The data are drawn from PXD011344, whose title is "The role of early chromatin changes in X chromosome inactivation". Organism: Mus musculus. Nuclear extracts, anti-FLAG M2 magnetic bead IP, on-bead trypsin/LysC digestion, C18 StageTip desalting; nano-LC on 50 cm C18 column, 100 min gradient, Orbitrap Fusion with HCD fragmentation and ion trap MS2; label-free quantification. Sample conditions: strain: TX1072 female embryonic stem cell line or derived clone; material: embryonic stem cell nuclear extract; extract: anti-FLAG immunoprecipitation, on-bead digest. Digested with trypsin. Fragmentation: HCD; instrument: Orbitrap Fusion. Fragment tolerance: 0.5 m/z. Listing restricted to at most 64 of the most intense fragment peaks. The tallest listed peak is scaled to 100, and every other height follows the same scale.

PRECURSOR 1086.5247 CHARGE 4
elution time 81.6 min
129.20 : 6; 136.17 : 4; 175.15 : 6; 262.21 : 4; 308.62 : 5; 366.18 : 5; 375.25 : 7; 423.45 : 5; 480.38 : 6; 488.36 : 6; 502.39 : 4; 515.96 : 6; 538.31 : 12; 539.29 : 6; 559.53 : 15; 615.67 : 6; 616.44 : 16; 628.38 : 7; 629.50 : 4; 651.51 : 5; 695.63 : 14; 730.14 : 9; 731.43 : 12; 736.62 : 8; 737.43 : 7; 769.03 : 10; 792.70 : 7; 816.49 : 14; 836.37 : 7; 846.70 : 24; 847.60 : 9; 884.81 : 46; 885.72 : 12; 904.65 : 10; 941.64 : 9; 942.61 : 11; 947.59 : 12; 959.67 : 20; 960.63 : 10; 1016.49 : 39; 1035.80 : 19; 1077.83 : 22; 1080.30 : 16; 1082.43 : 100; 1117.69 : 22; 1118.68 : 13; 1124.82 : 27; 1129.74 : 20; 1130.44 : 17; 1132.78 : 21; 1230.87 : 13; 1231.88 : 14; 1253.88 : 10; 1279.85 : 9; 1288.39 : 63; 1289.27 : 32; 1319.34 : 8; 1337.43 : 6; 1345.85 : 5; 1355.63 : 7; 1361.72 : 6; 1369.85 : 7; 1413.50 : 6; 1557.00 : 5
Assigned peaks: y1 at 175.15 | y2 at 262.21 | y3 at 375.25 | y8^2+ at 480.38 | y4 at 488.36 | b4 at 502.39 | y9^2+ at 515.96 | y10^2+ at 559.53 | y5 at 616.44 | b13^2+ at 695.63 | y13^2+ at 730.14 | y6 at 731.43 | y20^3+ at 736.62 | b7 at 816.49 | y7 at 846.70 | y7 iso1 at 847.60 | y16^2+ at 884.81 | y8-H2O or y17^2+ at 941.64 | y8-NH3 or y26^3+ at 942.61 | b8 at 947.59 | y8 at 959.67 | y8 iso1 at 960.63 | y19^2+ at 1035.80 | y30^3+ at 1080.30 | y10 at 1117.69 | y10 iso1 at 1118.68 | y21^2+ or y32^3+ at 1132.78 | y11 at 1230.87 | y23^2+ at 1253.88 | b24^2+ at 1288.39 | y24^2+ at 1319.34 | y12 at 1345.85 | y25^2+ at 1369.85
First choice: SREESQVMGTGNLQSTMLEGHGMNPPDLDLSAIDDKILSR isolated at M+1 (0.60) or SREESQVMGTGN[Deamidated]LQSTMLEGHGMNPPDLDLSAIDDKILSR (0.10) or SREESQVMGTGNLQ[Deamidated]STMLEGHGMNPPDLDLSAIDDKILSR (0.10) or SREESQVMGTGNLQSTMLEGHGMN[Deamidated]PPDLDLSAIDDKILSR (0.05)
Protein's organism: Mus musculus; Neutral mass: 4342.070 Da (M+1 peak)